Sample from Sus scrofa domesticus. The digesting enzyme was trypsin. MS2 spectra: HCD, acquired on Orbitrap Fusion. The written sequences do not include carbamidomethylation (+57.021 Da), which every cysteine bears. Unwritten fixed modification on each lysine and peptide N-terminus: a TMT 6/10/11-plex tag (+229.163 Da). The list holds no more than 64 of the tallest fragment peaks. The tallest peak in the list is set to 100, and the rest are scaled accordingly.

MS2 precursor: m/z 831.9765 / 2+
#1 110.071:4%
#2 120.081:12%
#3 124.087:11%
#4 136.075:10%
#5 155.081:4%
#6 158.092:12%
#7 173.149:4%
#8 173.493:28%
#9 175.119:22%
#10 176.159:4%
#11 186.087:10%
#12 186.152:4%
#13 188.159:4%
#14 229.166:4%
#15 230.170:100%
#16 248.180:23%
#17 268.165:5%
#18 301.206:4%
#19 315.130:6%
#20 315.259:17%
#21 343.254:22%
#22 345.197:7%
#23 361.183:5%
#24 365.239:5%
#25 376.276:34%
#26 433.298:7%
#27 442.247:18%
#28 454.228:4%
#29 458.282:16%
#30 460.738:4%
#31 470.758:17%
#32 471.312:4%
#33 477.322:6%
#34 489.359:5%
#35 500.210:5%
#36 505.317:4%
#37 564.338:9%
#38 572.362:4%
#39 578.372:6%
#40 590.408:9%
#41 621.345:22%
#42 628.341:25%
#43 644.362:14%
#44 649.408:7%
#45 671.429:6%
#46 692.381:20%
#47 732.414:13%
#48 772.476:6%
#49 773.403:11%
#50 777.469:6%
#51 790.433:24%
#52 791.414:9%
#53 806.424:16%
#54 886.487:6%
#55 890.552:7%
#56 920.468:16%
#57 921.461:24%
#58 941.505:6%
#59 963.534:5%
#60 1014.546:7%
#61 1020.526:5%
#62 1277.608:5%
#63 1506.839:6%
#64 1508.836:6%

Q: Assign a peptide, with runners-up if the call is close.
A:
1. LWDELQATTK - 0.98

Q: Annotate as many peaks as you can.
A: 230.170 cleaved tag, 315.259 a1, 343.254 b1, 376.276 y1, 477.322 y2, 578.372 y3, 644.362 b3, 649.408 y4, 773.403 b4, 777.469 y5, 886.487 b5, 890.552 y6, 1014.546 b6

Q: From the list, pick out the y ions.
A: y1, y2, y3, y4, y5 and y6.

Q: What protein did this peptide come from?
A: Spectrin beta chain (SPTB, A0A4X1UEV8), residues 1464 to 1473; it is shared, with other genes numbering 4.